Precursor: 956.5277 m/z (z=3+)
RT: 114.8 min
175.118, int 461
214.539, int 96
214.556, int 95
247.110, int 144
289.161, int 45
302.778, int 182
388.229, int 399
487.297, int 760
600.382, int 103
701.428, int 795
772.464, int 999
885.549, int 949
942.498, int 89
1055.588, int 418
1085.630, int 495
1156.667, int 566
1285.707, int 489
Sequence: VM(+15.99)QTGKPLAIIAEDVEAEALATLVVNR
Assignment confidence: firm, 99%
Modified residues: oxidation on M2
Calculated monoisotopic mass: 2866.5474 Da
Backbone bonds with an ion: 14 of 26
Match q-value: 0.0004
Ions assigned: y1 175.118, b2 247.110, y2 289.161, y3 388.229, y4 487.297, y5 600.382, y6 701.428, y7 772.464, y8 885.549, b9 942.498, b10 1055.588, y10 1085.630, y11 1156.667, y12 1285.707

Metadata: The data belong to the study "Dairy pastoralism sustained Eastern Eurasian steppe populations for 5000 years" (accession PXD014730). Sample details: organism: Homo sapiens (ancient); material: dental calculus; extract: demineralized, SP3 protein extraction. Proteins were cut into peptides with trypsin. Mass spectrometer used: Q Exactive.